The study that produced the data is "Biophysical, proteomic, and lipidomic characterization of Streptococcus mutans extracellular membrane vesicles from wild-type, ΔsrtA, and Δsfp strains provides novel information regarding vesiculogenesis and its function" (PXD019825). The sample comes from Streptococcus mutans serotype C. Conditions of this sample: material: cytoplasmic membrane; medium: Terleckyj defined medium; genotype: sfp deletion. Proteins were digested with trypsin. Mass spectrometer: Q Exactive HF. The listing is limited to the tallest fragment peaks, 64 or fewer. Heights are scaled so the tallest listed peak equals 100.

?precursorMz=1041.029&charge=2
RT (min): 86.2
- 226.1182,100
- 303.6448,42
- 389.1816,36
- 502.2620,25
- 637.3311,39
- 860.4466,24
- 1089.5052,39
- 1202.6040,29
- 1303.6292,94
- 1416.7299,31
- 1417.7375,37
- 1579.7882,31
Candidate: LPQYYLTLNDVNGENISK (90%)
PTMs: none; Share of listed intensity explained: 85%; Backbone bonds with an ion: 6 of 17; From protein: Dextranase (dexA, Q54443); Observed mass: 2080.043 Da
Peak identities: 226.12 -> int(PQ) | 389.18 -> int(PQY) | 502.26 -> b(4) | 860.45 -> y(8) | 1089.51 -> y(10) | 1202.60 -> y(11) | 1303.63 -> y(12) | 1416.73 -> y(13) | 1417.74 -> y(13)+i | 1579.79 -> y(14)